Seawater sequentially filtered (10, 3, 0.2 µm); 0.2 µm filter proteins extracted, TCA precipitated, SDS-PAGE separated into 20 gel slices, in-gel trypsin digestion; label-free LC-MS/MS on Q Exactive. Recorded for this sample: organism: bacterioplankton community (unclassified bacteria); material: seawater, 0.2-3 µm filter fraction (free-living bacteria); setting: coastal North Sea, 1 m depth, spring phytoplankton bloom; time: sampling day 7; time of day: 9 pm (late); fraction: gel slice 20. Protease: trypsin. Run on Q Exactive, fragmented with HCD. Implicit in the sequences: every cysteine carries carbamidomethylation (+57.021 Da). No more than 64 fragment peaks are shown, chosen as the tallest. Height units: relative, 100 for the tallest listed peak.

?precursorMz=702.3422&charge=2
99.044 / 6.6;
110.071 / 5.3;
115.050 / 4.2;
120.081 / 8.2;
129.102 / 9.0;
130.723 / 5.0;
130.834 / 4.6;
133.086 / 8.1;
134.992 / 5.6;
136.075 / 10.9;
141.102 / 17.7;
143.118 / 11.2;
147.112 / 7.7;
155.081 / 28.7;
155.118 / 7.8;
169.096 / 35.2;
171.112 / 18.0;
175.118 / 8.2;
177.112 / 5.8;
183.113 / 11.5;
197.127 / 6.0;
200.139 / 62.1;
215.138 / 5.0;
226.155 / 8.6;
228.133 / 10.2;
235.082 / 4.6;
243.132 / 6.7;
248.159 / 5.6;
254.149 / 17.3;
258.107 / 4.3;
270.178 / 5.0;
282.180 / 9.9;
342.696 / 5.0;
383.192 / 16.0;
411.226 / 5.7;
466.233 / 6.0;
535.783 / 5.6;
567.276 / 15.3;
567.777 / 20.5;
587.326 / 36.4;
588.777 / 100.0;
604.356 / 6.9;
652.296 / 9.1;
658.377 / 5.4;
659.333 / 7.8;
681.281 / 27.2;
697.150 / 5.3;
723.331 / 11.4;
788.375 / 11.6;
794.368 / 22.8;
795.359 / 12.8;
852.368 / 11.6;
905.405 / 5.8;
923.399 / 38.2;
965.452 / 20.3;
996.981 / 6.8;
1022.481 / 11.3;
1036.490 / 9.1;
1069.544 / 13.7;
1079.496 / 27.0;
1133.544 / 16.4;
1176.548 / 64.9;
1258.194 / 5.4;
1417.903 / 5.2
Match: NLPGVELCCVSR, probability 99%
Modifications: only the fixed ones
Elemental formula: C57H98N18O19S2
Theoretical neutral mass: 1402.6697 Da
Backbone bonds with an ion: 7 of 11
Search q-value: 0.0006
Stretches of unproven order: N1-L2, C8-S11
What each peak is:
588.78,y10++
1176.55,y10+
200.14,a2+
923.40,y7+
155.08,internal PG
681.28,y5+
1079.50,y9+
794.37,y6+
254.15,internal PGV
383.19,internal PGVE
1022.48,y8+
228.13,b2+
175.12,y1+
243.13,internal EL
905.41,y7-H2O+
215.14,internal EL-CO
Likely co-fragmented peptide: GLVPAIEAADAM(+15.99)TK [z=2] - y1+ 147.11, b2+ 171.11, y2+ 248.16, y4+ 466.23, y6+ 652.30, y7+ 723.33, y10+ 1036.49, y11+ 1133.54